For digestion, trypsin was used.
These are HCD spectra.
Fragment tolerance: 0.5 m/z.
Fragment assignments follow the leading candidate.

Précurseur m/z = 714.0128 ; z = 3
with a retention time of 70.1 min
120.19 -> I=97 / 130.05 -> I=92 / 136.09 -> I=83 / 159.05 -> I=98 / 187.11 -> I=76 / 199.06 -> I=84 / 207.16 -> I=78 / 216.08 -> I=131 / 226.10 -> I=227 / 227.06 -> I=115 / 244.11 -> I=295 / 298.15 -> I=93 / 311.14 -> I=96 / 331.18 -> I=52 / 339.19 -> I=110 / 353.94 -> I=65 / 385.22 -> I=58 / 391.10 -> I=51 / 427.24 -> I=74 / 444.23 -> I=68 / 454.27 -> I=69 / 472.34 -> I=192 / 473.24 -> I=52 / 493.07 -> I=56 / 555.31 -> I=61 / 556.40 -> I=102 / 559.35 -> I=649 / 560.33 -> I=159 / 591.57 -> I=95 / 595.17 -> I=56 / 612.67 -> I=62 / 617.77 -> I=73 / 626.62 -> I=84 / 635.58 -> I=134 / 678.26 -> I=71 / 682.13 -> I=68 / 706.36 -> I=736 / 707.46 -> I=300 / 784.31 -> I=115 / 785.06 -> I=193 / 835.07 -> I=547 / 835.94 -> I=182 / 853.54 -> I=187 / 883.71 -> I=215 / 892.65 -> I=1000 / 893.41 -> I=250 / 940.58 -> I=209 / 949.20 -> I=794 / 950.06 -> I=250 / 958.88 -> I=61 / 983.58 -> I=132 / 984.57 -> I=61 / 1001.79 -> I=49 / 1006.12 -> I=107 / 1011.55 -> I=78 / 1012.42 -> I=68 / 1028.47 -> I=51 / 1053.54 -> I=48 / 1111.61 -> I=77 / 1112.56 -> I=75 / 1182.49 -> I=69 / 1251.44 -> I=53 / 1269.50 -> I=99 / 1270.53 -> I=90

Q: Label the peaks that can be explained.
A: 385.22 y3, 472.34 y4, 559.35 y5, 706.36 y6, 353.94 y6²⁺, 853.54 y7, 427.24 y7²⁺, 940.58 y8, 1111.61 y10, 556.40 y10²⁺, 784.31 y13²⁺, 892.65 y15²⁺, 949.20 y16²⁺, 1006.12 y17²⁺, 244.11 b2, 983.58 b17²⁺, 883.71 y15-H2O²⁺, 226.10 b2-H2O, 339.19 b3-H2O, 555.31 b5-H2O, 1011.55 b8-H2O, 1182.49 b10-H2O, 216.08 a2, 444.23 a4, 835.07 y14²⁺ or b14²⁺, 120.19 Imm-F, 159.05 Imm-W, 473.24 y4+i, 560.33 y5+i, 707.46 y6+i

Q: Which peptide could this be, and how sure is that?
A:
1) ENLDTNRWGNSFFSSLPR: 99%

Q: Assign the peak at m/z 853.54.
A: What appears at m/z 853.54 is y7, namely the last 7 residues (FFSSLPR), charge 1+.